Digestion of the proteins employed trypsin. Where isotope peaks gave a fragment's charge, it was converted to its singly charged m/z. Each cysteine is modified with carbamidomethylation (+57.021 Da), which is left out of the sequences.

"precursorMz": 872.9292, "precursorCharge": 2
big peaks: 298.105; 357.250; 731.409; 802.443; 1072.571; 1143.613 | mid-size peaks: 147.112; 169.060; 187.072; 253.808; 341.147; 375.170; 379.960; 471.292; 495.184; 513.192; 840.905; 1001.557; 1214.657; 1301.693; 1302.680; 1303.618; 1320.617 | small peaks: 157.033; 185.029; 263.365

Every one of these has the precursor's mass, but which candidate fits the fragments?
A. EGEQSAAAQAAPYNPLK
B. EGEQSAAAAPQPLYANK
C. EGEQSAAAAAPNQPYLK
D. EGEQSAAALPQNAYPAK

Candidate A, EGEQSAAAQAAPYNPLK. b and y ions matched to peaks: 11 for A, 7 for B, 7 for C and 7 for D.

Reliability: 99%
Fragment ions: 147.112 [y1+], 169.060 [b2-H2O+], 187.072 [b2+], 298.105 [b3-H2O+], 357.250 [y3+], 471.292 [y4+], 513.192 [b5-H2O+], 731.409 [y6+], 802.443 [y7+], 1001.557 [y9+], 1072.571 [y10+], 1143.613 [y11+], 1214.657 [y12+], 1301.693 [y13+]